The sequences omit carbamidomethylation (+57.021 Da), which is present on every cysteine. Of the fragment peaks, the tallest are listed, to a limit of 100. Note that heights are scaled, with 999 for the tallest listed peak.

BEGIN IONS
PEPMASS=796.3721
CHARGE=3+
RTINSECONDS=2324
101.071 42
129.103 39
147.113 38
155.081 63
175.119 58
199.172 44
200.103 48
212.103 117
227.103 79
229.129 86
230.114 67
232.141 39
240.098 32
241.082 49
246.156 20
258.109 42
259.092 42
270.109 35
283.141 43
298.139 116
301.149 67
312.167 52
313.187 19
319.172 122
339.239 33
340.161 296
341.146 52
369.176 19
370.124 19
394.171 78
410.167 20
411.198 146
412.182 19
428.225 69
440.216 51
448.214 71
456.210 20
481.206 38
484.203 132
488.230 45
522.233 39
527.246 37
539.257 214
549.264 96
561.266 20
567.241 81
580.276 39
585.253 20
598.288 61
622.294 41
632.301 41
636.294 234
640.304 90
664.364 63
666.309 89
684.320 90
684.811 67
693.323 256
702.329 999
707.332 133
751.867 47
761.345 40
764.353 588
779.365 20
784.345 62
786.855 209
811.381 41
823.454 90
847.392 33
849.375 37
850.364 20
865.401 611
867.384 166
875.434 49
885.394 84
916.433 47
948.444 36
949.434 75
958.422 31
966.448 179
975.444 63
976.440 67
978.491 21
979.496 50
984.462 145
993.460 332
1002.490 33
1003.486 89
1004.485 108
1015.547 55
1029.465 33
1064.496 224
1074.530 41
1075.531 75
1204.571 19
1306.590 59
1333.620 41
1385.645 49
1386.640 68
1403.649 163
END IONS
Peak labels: 101.071 immonium Q | 155.081 PG internal | 175.119 y1+ | 200.103 QA internal | 212.103 NP internal | 227.103 PE internal | 230.114 QT internal | 232.141 y2+ | 240.098 EAG-H2O internal | 258.109 EAG internal | 283.141 b3-H2O+ | 298.139 PEA internal | 301.149 b3+ | 319.172 y3+ | 340.161 PGGQ internal | 341.146 NPE internal | 411.198 PGGQA internal | 412.182 NPEA internal | 448.214 y4+ | 484.203 PEAGE internal | 488.230 y10-H2O++ | 527.246 b5+ | 539.257 PGGQAQ internal | 549.264 y5+ | 580.276 b6-H2O+ | 585.253 PEAGET internal | 598.288 b6+ | 636.294 y6+ | 693.323 y15-H2O++ | 702.329 y15++ | 707.332 y7+ | 751.867 y16++ | 764.353 y8+ | 784.345 b8+ | 847.392 y9-H2O+ | 865.401 y9+ | 867.384 b9-H2O+ | 885.394 b9+ | 966.448 b10-H2O+ | 975.444 y10-H2O+ | 976.440 y10-NH3+ | 984.462 b10+ | 993.460 y10+ | 1064.496 y11+ | 1306.590 y14+ | 1385.645 y15-H2O+ | 1386.640 y15-H2O+ iso1 | 1403.649 y15+
Potential peptides:
#1 VSNPEAGETVPGGQAQTGASTESGR (confident)
Mods: none
Chemical formula: C95H155N31O41
Theoretical neutral mass: 2386.0997 Da
Precursor error: -2.2 ppm
Intensity explained: 72%
Bonds covered: 18 of 24
From protein: Cornulin (CRNN, Q9UBG3)
Observed mass: 2386.094 Da

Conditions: The sample is from Homo sapiens. Experimental condition: material: saliva; clinical group: healthy; fraction: 5. Spectra were acquired by HCD fragmentation.